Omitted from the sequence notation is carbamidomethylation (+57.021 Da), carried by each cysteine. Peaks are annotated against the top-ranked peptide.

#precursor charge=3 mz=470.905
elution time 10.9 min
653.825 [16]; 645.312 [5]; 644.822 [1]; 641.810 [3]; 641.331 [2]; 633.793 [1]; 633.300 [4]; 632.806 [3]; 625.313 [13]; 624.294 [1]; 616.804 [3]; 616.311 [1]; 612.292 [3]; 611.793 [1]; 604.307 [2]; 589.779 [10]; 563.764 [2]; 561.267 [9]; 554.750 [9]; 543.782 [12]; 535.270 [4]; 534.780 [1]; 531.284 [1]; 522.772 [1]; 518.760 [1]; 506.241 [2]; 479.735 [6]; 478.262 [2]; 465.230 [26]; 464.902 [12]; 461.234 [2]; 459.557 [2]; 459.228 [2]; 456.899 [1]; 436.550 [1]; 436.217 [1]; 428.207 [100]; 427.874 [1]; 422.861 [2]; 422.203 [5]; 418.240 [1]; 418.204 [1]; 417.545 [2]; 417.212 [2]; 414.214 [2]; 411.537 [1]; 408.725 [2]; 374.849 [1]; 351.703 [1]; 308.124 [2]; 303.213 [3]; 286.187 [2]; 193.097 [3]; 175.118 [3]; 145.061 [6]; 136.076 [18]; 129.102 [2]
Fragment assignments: 303.21 (y2 +RK) | 418.24 (y3 +D) | 351.70 (y5^2 +QR) | 408.73 (y6^2 +N) | 145.06 (b2 +SG) | 308.12 (b3 +Y) | 554.75 (b9^2) | 632.81 (b10^2 +R) | 129.10 (y1-18) | 286.19 (y2-17) | 478.26 (y7-17^2) | 543.78 (y8-17^2) | 625.31 (y9-17^2) | 653.83 (y10-17^2) | 464.90 (prec-18^3) | 465.23 (prec-17^3) | 136.08 (Y immonium)
Top candidate: SGYMRNQRDRK (99%)
Formula: C56H95N23O18S
Calculated monoisotopic mass: 1409.6946 Da
Cleavages seen: 7 of 10
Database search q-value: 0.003
Protein match: Eukaryotic translation initiation factor 3 subunit D (LOC113492047, A0A7E5VA16)
Residues: 129-139
Protein's organism: Trichoplusia ni
Measured neutral mass: 1409.693 Da
Stretches of unproven order: S1-G2, M4-R5, Q7-R8

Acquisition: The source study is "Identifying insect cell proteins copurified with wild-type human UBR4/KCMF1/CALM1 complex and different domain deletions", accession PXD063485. Species sampled: Trichoplusia ni. Sample conditions: strain: High Five cells; material: purified recombinant human UBR4/KCMF1/CALM1 complex with copurified insect proteins; extract: HisTrap affinity and size-exclusion purification. Digestion protease: trypsin. Spectra were acquired by HCD fragmentation; the instrument was Orbitrap Exploris 480.